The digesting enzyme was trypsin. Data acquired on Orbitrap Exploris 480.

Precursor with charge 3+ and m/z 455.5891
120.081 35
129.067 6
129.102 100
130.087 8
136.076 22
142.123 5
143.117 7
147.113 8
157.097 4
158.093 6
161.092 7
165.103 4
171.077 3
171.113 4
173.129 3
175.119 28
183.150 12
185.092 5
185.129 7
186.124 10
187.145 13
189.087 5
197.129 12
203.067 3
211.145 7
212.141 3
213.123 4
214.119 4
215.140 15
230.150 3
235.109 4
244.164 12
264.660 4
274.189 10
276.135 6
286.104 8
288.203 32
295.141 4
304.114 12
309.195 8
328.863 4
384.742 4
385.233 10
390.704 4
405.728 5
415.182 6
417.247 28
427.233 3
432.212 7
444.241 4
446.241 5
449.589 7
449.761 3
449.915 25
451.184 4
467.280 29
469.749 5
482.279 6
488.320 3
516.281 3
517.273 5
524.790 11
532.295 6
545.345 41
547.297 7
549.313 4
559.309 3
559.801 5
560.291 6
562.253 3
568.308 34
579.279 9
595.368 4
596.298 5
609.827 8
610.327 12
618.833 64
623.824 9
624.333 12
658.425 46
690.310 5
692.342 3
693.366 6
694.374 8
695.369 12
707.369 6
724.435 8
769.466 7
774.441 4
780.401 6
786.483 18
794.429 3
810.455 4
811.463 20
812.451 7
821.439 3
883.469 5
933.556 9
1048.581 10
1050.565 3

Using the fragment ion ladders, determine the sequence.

Precursor m/z = 455.5891, charge = 3+, neutral mass = 1363.745 Da.

Start at 19.018 (water plus a proton) and follow the y series from the C-terminus:
y1 175.119: +156.101 = R
y2 288.203: +113.084 = L/I
y3 417.247: +129.044 = E
y4 545.345: +128.098 = K
y5 658.425: +113.080 = L/I
y6 786.483: +128.058 = Q
y7 933.556: +147.073 = F
y8 1048.581: +115.025 = D
Final y -> MH+: 316.17 = an unassigned stretch

Stepping through the b ions from the N-terminus, beginning from a proton (1.007):
b2 230.150: +229.143 = a gap that fits K + T (order open)
b4 432.212: +202.062 = a gap that fits A + M, or D + S (order open)
b5 579.279: +147.067 = F

b 230.150 plus y 1048.581 differs from the neutral mass plus two protons by 87.03 = S

Sequence with mass gaps: {229.143}SDFQLKELR. L stands for leucine or isoleucine, which have the same mass.

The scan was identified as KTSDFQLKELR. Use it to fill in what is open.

KT weighs 229.143, for the gap of 229.143.
Peptide mass: 1363.746 Da (calculated).

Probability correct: 0.99
Peaks accounted for: 175.119 is y1 +R | 288.203 is y2 +L | 417.247 is y3 +E | 545.345 is y4 +K | 658.425 is y5 +L | 786.483 is y6 +Q | 933.556 is y7 +F | 467.280 is y7^2+ | 1048.581 is y8 +D | 524.790 is y8^2+ | 568.308 is y9^2+ +S | 618.833 is y10^2+ +T | 230.150 is b2 +KT | 432.212 is b4 +SD | 579.279 is b5 +F | 158.093 is y1-NH3 | 264.660 is y4-NH3^2+ | 384.742 is y6-H2O^2+ | 385.233 is y6-NH3^2+ | 516.281 is y8-NH3^2+ | 559.309 is y9-H2O^2+ | 559.801 is y9-NH3^2+ | 609.827 is y10-H2O^2+ | 212.141 is b2-H2O | 213.123 is b2-NH3 | 415.182 is b4-NH3 | 562.253 is b5-NH3 | 690.310 is b6-NH3 | 449.589 is precursor-H2O^3+ | 449.915 is precursor-NH3^3+ | 161.092 is internal-TS-CO | 171.077 is internal-TS-H2O | 189.087 is internal-TS | 203.067 is internal-SD | 276.135 is internal-FQ | 286.104 is internal-TSD-H2O | 304.114 is internal-TSD | 451.184 is internal-TSDF | 120.081 is F immonium | 610.327 is y10-H2O^2+ isotope